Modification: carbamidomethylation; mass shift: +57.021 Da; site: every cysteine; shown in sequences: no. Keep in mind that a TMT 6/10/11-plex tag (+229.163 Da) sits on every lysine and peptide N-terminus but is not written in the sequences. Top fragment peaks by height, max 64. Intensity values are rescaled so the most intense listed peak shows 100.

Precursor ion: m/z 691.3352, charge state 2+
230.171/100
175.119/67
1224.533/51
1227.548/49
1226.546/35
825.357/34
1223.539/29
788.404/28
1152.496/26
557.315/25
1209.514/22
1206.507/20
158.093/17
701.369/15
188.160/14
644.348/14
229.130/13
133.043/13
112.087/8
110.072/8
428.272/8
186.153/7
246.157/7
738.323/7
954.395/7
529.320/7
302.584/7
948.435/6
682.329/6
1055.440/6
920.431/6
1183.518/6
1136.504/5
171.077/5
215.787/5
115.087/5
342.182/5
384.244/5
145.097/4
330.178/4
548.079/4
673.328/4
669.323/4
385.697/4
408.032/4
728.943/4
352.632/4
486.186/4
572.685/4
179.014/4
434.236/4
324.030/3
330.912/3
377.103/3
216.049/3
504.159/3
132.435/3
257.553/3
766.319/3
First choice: PTESGSCSTAR - 0.99
Modifications: only the fixed ones
Precursor error: +3.8 ppm
Backbone bonds with an ion: 9 of 10
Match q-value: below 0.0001
Protein match: WD repeat-containing protein 37 (Wdr37, Q8CBE3)
Protein positions: 2-12
Species: Mus musculus
Order taken from the database: S8-T9
Matched peaks:
112.087,R-NH3 immonium
133.043,C(cam) immonium
158.093,y1-NH3
175.119,y1
229.130,y2-NH3
230.171,intact tag
246.157,y2
330.178,y3-NH3
428.272,b2
434.236,y4
529.320,a3
557.315,b3
644.348,b4
682.329,precursor-H2O++
701.369,b5
738.323,y7
788.404,b6
825.357,y8
920.431,a7
948.435,b7
954.395,y9
1055.440,y10
1136.504,b9

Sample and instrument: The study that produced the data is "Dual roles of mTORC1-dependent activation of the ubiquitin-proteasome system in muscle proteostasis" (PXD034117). Sample from Mus musculus. Conditions of this sample: material: skeletal muscle. Cleavage enzyme: trypsin. The peptides were measured on Q Exactive HF.